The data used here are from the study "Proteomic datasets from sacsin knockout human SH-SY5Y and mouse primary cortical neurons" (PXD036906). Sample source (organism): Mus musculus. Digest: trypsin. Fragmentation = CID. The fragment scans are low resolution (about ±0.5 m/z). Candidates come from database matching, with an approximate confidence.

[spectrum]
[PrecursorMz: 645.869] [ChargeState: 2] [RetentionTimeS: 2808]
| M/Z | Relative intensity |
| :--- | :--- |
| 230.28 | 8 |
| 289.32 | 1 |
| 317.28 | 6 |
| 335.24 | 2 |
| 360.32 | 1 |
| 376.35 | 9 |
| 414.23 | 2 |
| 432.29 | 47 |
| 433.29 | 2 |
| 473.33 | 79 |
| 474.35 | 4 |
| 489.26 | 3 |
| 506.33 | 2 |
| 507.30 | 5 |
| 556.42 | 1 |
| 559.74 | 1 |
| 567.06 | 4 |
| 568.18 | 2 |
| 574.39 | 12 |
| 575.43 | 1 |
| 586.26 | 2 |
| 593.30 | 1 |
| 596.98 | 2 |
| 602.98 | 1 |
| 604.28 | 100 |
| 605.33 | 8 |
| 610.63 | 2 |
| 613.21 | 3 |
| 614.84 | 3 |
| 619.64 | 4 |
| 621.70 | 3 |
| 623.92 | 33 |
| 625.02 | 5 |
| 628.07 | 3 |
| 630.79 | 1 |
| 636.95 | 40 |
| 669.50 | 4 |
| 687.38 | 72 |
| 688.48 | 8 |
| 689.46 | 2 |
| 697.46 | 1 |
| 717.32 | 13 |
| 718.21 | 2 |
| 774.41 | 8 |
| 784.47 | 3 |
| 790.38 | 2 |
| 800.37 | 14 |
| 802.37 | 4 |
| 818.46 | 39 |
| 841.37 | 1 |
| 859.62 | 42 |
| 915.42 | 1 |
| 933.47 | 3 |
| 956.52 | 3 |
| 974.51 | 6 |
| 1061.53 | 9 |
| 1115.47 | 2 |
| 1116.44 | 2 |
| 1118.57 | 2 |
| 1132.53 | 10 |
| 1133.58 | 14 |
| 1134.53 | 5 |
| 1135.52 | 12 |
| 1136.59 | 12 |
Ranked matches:
#1 (tmt)-SN(deam)GDLTPK(tmt) 99%
Mods: a TMT 6/10/11-plex tag on the N-terminus, deamidation on N2 and a TMT 6/10/11-plex tag on K8
Elemental formula: C50[13C]8H97N11[15N]2O19
Calculated monoisotopic mass: 1289.7233 Da
Bonds covered: 7 of 7
From protein: MARCKS-related protein (Marcksl1, P28667)
Protein positions: 36-43
Taxon: Mus musculus
Order not shown by the fragments: none
Matched peaks:
y1: 376.35
y2: 473.33
y3: 574.39
y4: 687.38
y5: 802.37
y6: 859.62
y7: 974.51
b1: 317.28
b2: 432.29
b3: 489.26
b4: 604.28
b5: 717.32
b6: 818.46
b7: 915.42
y4-H2O: 669.50
y5-H2O: 784.47
y7-H2O: 956.52
b6-H2O: 800.37
p-H2O++: 636.95
b2 iso1: 433.29
y2 iso1: 474.35
y3 iso1: 575.43
b4 iso1: 605.33
y4 iso1: 688.48
b5 iso1: 718.21